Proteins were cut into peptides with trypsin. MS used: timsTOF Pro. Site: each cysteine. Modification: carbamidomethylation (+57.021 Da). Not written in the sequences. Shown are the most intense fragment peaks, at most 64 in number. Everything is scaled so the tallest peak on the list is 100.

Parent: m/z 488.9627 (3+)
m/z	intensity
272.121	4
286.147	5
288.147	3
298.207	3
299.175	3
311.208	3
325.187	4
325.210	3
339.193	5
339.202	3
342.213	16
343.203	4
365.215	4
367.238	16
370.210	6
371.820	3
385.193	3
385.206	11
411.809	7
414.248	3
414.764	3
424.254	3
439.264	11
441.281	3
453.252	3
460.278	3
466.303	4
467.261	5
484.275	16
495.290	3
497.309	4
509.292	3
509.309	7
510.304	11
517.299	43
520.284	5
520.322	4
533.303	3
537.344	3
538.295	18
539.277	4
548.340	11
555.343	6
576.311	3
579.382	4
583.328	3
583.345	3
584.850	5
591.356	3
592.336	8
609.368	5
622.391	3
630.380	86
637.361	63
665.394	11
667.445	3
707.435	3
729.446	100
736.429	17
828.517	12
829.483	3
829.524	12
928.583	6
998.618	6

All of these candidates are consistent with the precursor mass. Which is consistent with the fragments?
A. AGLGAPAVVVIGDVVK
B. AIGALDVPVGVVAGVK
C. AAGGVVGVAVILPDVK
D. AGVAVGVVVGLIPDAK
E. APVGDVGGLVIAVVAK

Answer: A
The b and y ion matches total 14 for A, 0 for B, 1 for C, 1 for D and 2 for E.

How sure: 0.99
Fragment ions: 729.446 is y7, 630.380 is y6, 637.361 is b8, 517.299 is y5, 538.295 is b7, 736.429 is b9, 342.213 is a5, 828.517 is y8, 439.264 is a6, 548.340 is y11 2+, 510.304 is a7, 385.206 is internal-VIGD, 370.210 is b5, 998.618 is y10, 520.284 is b7-H2O, 609.368 is a8, 467.261 is b6, 466.303 is internal-PAVVV, 272.121 is internal-GDV, 579.382 is internal-PAVVVI, 414.764 is y8 2+, 460.278 is y4, 299.175 is b4, 339.202 is internal-LGAP